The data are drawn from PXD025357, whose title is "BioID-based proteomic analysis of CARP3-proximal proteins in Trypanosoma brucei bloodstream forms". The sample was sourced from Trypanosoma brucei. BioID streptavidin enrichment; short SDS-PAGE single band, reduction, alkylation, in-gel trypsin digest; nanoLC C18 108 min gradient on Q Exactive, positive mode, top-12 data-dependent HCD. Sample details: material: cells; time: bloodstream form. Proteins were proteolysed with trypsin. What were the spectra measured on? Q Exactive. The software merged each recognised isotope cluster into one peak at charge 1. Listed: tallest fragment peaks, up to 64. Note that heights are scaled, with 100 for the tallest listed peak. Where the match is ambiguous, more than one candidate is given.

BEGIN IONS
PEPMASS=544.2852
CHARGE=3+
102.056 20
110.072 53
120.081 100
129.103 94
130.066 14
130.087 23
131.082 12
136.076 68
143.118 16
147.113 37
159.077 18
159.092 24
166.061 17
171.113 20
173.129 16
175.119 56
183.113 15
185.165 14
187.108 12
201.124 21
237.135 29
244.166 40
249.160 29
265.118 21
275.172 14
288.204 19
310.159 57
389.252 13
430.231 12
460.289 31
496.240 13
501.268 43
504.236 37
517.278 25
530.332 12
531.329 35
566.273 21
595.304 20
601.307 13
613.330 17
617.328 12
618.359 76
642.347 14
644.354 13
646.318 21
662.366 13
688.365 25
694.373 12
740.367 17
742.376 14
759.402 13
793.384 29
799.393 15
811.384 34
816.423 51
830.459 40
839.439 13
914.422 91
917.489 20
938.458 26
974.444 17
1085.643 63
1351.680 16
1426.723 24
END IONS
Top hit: VRIDEEGDVSAATLR
Certainty: 99%
Monoisotopic mass: 1629.8322 Da
Matched intensity: 21%
Cleavages seen: 10 of 14
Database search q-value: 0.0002
Protein match: Nucleoside-diphosphate kinase (Tb10.6k15.3460, Q38AP0)
Location: 1700-1714
Taxon: Trypanosoma brucei
Precursor neutral mass: 1629.834 Da
Assignments: 175.119 -> y(1)+ +R, 288.204 -> y(2)+ +L, 389.252 -> y(3)+ +T, 460.289 -> y(4)+ +A, 531.329 -> y(5)+ +A, 618.359 -> y(6)+ +S, 613.330 -> b(5)+, 742.376 -> b(6)+ +E, 799.393 -> b(7)+ +G, 914.422 -> b(8)+ +D, 102.056 -> imm(E)